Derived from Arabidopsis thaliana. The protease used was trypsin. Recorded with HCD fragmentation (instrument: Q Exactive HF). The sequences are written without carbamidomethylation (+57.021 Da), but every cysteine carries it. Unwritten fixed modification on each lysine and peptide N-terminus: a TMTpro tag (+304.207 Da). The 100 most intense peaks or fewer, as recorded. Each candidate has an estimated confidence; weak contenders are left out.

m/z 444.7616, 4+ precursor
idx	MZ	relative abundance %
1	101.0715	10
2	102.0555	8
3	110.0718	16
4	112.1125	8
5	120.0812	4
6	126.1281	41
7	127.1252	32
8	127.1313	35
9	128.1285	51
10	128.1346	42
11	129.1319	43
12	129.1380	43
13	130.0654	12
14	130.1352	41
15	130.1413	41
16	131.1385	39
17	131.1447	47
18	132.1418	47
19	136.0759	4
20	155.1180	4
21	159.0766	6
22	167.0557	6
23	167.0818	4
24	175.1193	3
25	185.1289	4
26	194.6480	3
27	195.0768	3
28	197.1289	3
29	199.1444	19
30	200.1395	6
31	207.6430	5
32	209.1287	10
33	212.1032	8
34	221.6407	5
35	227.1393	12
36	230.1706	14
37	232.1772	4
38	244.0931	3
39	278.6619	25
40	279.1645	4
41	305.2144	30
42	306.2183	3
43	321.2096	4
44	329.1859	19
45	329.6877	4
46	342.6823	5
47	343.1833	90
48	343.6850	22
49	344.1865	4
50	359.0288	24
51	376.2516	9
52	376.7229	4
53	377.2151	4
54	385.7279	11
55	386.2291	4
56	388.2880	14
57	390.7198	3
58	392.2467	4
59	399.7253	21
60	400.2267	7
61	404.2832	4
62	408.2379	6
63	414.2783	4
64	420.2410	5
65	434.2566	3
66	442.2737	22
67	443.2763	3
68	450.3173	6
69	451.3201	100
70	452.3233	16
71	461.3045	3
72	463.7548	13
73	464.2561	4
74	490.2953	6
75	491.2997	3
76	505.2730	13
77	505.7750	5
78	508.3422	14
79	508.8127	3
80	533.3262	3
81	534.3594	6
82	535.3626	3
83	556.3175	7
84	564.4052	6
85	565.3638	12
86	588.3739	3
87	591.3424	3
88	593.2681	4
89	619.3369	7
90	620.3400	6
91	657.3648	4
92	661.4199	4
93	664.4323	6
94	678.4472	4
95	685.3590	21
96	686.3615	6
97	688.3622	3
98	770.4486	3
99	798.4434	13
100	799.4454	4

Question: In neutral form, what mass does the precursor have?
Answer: Neutral mass: 1775.017 Da; formula: (m/z − 1.00728) × 4.

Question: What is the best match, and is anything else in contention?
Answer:
#1 HNEIQTANIK (prob. 99%)

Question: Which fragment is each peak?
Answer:
101.0715	Q immonium
102.0555	E immonium
110.0718	H immonium
126.1281	reporter ion
127.1252	reporter ion
127.1313	reporter ion
128.1285	reporter ion
128.1346	reporter ion
129.1319	reporter ion
129.1380	reporter ion
130.1352	reporter ion
130.1413	reporter ion
131.1385	reporter ion
131.1447	reporter ion
132.1418	reporter ion
221.6407	b1 2+
244.0931	int NE
278.6619	b2 2+
279.1645	b2 2+ isotope
305.2144	tag ion
306.2183	tag ion isotope
343.1833	b3 2+
343.6850	b3 2+ isotope
344.1865	b3 2+ 2nd isotope
390.7198	b4-H2O 2+
399.7253	b4 2+
400.2267	b4 2+ isotope
414.2783	a1
442.2737	b1
443.2763	b1 isotope
451.3201	y1
452.3233	y1 isotope
463.7548	b5 2+
464.2561	b5 2+ isotope
505.2730	b6-H2O 2+
505.7750	b6-H2O 2+ isotope
556.3175	b2
564.4052	y2
657.3648	a3
661.4199	y3-NH3
678.4472	y3
685.3590	b3
686.3615	b3 isotope
770.4486	a4
798.4434	b4
799.4454	b4 isotope